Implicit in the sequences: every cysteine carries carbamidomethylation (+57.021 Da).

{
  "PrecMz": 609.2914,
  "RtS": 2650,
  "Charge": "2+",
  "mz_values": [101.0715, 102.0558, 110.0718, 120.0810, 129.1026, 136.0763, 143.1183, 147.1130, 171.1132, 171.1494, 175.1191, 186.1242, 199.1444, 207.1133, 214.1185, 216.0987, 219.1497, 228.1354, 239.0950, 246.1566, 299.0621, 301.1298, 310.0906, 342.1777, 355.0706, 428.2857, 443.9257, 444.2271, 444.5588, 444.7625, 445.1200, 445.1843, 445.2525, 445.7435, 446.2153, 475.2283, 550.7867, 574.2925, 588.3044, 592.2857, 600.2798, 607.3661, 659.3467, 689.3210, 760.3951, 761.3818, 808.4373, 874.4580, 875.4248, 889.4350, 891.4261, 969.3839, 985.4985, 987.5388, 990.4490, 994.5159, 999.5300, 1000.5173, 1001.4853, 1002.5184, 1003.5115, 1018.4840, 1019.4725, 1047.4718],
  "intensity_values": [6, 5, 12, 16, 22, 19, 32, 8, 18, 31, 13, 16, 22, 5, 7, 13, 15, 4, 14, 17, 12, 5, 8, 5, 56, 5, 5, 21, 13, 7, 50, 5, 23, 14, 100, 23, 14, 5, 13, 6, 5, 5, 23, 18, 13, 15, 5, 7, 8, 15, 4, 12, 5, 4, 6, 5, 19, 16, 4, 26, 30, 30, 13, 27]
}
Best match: GLGDDTALNDAR
Confidence in the match: high
Alternative assignments: none close
Formula: C48H80N16O21
Explained intensity: 18%
Cleavages seen: 8 of 11
Source protein: Vitelline membrane outer layer protein 1 homolog (VMO1, Q7Z5L0)
Location: 185-196
Protein's organism: Homo sapiens
Fragment assignments: 143.1183 [a2], 1047.4718 [y10], 659.3467 [y6], 475.2283 [y4], 171.1132 [b2], 246.1566 [y2], 760.3951 [y7], 175.1191 [y1], 875.4248 [y8], 990.4490 [y9], 228.1354 [b3]

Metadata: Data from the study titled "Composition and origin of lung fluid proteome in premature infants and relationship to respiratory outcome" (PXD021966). The sample was sourced from Homo sapiens. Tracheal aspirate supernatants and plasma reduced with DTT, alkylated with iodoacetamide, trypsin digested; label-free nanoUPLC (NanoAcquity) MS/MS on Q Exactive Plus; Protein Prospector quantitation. Digest: trypsin. Acquired with HCD fragmentation.